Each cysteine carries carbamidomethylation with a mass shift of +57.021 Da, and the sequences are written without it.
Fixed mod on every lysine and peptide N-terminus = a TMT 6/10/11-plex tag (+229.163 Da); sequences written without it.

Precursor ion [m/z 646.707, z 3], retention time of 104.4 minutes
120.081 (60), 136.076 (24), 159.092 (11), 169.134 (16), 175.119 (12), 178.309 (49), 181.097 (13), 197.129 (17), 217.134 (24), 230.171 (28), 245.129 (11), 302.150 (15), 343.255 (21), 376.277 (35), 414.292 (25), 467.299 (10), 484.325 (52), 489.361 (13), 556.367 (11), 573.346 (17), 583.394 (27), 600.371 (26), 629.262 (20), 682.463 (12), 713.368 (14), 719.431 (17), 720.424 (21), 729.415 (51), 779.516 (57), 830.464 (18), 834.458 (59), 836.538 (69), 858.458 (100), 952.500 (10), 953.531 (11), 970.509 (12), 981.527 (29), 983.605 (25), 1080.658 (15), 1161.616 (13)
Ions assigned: 120.081 imm. F | 159.092 imm. W | 169.134 PV-CO internal | 175.119 y1 | 197.129 PV internal | 217.134 PF-CO internal | 230.171 whole tag | 245.129 PF internal | 302.150 PFG internal | 343.255 b1 | 414.292 b2 | 467.299 y4-NH3 | 484.325 y4 | 583.394 y5 | 600.371 b3 | 682.463 y6 | 729.415 b4 | 779.516 y7 | 830.464 a5 | 836.538 y8 | 858.458 b5 | 983.605 y9 | 1080.658 y10
Possible sequences:
1. IAWEEPFGPVVPVLR: 99%
Molecular formula: C91[13C]4H145N20[15N]O22
Backbone bonds with an ion: 12 of 14
Observed mass: 1937.099 Da
Order not fixed by the main ion series: P12-L14

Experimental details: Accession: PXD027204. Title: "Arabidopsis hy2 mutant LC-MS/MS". The specimen is from Arabidopsis thaliana. Sample details: strain: Col-4; material: seedlings; genotype: wild type; medium: half-strength Murashige and Skoog, 1% sucrose, agar; fraction: 5. The digesting enzyme was trypsin. Recorded with HCD fragmentation (instrument: Orbitrap Fusion Lumos).